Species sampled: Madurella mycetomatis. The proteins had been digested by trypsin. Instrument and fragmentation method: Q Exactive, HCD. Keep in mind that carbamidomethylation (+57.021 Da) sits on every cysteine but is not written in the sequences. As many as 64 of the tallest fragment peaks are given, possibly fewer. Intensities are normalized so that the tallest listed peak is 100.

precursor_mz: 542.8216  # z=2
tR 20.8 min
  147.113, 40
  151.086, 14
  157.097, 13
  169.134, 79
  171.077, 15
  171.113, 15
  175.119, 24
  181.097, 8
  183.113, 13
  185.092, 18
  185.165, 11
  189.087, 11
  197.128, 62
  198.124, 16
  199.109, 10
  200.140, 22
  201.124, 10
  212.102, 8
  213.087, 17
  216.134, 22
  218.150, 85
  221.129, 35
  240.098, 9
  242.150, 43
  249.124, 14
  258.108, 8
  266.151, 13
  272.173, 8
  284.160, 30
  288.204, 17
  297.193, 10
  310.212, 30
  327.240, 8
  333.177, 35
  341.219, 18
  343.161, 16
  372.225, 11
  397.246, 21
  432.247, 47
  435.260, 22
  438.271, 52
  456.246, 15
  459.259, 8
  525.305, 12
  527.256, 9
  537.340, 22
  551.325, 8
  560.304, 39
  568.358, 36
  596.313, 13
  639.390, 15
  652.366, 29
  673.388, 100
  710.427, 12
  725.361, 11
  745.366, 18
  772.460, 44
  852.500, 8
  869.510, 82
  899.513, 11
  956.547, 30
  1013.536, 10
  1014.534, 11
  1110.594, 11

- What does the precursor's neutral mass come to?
  Using (m/z − 1.00728) × 2, the mass is 1083.629 Da.

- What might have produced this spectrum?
  KSPVLQVDAK [firm, 99%]

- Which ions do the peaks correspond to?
  147.113: y1, 218.150: y2, 333.177: y3, 432.247: y4, 560.304: y5, 673.388: y6, 772.460: y7, 869.510: y8, 435.260: y8²⁺, 956.547: y9, 216.134: b2, 200.140: y2-H2O, 201.124: y2-NH3, 198.124: b2-H2O, 199.109: b2-NH3, 266.151: int. SPV-H2O, 284.160: int. SPV, 310.212: int. PVL, 341.219: int. VLQ, 343.161: int. QVD, 397.246: int. SPVL, 438.271: int. PVLQ, 456.246: int. LQVD, 537.340: int. PVLQV, 652.366: int. PVLQVD

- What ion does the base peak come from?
  You are looking at y6 at m/z 673.388, which corresponds to the last 6 residues (LQVDAK), charge 1+.

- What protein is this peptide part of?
  protein disulfide-isomerase (MMYC01_202408, A0A175W890), residues 28 to 37.